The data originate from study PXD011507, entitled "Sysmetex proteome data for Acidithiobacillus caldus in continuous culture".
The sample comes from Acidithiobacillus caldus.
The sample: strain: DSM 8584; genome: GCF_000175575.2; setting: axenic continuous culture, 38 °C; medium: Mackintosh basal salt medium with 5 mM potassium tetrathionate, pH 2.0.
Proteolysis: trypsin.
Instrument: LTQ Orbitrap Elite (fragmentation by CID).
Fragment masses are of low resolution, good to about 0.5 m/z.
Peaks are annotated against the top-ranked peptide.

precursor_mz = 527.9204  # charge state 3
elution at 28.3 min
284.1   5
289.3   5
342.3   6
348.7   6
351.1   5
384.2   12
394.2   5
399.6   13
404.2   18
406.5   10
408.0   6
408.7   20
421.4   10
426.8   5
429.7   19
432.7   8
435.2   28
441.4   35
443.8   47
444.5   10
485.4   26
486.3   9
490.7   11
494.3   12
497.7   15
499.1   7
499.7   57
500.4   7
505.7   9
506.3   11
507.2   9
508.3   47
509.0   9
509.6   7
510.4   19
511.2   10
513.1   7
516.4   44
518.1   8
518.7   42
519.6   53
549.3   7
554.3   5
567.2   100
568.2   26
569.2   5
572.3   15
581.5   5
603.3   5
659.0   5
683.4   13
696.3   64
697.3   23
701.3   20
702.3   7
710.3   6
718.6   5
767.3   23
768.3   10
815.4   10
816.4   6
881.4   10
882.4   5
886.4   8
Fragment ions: y(5)^2 = 284.1, y(3) = 289.3, y(6)^2 = 348.7, b(7)^2 = 351.1, y(7)^2 = 384.2, y(4) = 404.2, y(8)^2 = 441.4, b(9)^2 = 443.8, y(9)^2 = 505.7, b(10)^2 = 508.3, b(6)-18 = 554.3, y(5) = 567.2, y(5)+i = 568.2, b(6) = 572.3, y(6) = 696.3, y(6)+i = 697.3, b(7) = 701.3, b(7)+i = 702.3, b(14)^2 = 718.6, y(7) = 767.3, y(7)+i = 768.3, b(8) = 815.4, b(8)+i = 816.4, y(8) = 881.4, y(8)+i = 882.4, b(9) = 886.4
Candidate sequences:
* AKGDLSENAEYDAAK - 99%
Error: +4.8 ppm; Explained intensity: 49%; Bond coverage: 8 of 14; Protein: Transcription elongation factor GreA (greA, A0A1E7YU08); Order not shown by the fragments: A1-S6